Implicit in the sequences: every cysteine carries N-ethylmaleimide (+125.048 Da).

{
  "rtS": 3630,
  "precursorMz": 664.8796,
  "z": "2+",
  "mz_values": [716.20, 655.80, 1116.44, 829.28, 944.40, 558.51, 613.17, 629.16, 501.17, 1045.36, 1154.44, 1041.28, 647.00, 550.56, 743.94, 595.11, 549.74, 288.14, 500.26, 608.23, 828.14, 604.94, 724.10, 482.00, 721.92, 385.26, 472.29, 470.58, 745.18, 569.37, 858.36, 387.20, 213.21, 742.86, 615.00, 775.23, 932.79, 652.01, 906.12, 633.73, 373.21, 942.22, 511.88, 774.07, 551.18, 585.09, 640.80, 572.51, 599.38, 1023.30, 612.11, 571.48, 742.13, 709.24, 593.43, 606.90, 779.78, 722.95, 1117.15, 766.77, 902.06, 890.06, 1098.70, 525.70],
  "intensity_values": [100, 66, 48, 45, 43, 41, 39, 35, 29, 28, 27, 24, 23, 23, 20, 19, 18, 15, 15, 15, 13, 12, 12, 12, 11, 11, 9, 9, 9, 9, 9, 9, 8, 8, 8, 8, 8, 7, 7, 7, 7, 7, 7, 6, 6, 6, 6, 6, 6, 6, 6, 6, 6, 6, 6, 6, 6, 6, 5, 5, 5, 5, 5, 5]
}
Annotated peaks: y2 = 288.14; y3 = 387.20; b5-H2O = 482.00; b5 = 500.26; y4 = 501.17; y10-H2O++ = 549.74; y10++ = 558.51; b6-H2O = 595.11; y5-NH3 = 612.11; b6 = 613.17; y5 = 629.16; parent-H2O++ = 655.80; y6 = 716.20; b8 = 828.14; y7 = 829.28; b9 = 942.22; y8 = 944.40; b10-H2O = 1023.30; b10 = 1041.28; y9 = 1045.36; y10 = 1116.44; b11 = 1154.44
Peptide call: VLATDISQNVLR
Match confidence: almost certain, 99%
Elemental formula: C57H101N17O19
Calculated monoisotopic mass: 1327.7460 Da
Error: -1.0 ppm
Intensity explained: 64%
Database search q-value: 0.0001
Stretches of unproven order: V1-L2

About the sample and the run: Cleaved with trypsin. Instrument: Orbitrap Fusion Lumos; fragmentation: CID. Fragment tolerance: 0.5 m/z.